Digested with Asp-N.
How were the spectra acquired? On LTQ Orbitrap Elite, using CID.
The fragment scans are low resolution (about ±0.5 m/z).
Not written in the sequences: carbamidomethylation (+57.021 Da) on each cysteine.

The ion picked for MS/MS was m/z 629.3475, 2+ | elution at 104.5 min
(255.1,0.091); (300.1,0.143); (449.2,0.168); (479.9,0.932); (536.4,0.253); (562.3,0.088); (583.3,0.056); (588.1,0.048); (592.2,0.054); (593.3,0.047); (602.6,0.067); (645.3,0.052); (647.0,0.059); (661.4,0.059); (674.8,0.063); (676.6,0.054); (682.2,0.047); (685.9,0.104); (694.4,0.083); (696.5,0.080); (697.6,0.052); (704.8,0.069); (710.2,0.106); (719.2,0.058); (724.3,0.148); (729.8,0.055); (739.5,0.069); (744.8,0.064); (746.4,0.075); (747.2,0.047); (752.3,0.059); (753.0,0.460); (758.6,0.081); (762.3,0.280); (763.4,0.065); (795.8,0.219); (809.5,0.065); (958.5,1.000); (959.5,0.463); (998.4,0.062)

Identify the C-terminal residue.
Lysine (K)

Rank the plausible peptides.
#1 DALPVSLLGMNK: 0.99

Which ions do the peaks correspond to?
300.1 (b3) | 449.2 (y4) | 479.9 (y9(2+)) | 536.4 (y10(2+)) | 562.3 (y5) | 583.3 (b6) | 696.5 (b7) | 762.3 (y7) | 763.4 (y7 M+1) | 809.5 (b8) | 958.5 (y9) | 959.5 (y9 M+1)

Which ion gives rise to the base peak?
m/z 958.5 is assigned as y9, that is, the last 9 residues (PVSLLGMNK), charge 1+.